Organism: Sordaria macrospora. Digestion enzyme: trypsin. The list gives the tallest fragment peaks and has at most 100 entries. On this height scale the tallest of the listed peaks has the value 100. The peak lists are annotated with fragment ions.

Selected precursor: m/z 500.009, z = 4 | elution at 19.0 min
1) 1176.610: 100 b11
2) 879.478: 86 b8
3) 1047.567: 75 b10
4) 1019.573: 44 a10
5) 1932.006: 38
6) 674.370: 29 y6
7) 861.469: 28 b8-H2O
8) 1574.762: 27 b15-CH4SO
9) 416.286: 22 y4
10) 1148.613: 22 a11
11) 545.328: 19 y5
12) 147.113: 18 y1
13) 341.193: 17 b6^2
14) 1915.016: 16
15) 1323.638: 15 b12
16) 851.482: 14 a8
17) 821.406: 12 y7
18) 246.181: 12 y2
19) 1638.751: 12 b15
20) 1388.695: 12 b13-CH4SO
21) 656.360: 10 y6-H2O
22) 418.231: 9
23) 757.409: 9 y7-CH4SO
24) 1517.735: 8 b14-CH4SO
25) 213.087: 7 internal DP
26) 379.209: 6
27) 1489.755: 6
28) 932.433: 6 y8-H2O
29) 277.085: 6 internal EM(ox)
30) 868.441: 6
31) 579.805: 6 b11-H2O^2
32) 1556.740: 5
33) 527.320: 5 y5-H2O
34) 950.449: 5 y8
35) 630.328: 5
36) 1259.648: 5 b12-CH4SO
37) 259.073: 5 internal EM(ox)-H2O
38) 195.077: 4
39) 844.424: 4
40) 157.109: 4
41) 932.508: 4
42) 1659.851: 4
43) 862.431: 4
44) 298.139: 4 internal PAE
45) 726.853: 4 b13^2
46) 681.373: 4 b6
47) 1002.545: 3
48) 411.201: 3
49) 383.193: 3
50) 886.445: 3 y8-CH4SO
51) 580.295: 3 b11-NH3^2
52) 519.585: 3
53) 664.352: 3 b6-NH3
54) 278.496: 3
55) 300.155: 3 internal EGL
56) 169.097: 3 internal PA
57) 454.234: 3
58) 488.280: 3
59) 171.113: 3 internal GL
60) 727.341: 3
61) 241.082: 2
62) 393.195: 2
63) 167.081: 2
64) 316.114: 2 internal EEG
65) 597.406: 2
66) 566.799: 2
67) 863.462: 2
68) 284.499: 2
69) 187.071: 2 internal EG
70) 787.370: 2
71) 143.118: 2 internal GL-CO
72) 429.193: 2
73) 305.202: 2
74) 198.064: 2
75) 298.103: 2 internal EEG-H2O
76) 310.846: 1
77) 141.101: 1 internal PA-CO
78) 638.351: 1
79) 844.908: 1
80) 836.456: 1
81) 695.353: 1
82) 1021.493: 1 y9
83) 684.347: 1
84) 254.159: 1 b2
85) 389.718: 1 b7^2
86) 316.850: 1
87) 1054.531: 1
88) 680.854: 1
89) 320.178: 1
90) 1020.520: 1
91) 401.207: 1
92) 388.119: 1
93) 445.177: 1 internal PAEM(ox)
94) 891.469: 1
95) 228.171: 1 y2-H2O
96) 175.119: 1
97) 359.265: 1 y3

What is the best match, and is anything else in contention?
{"RPVGRDPTPAEM(ox)EEGLVK": "confident, 99%"}

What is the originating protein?
ER membrane protein complex subunit 1 (SMACR_01299, A0A8S8ZUR7), residues 857 to 874.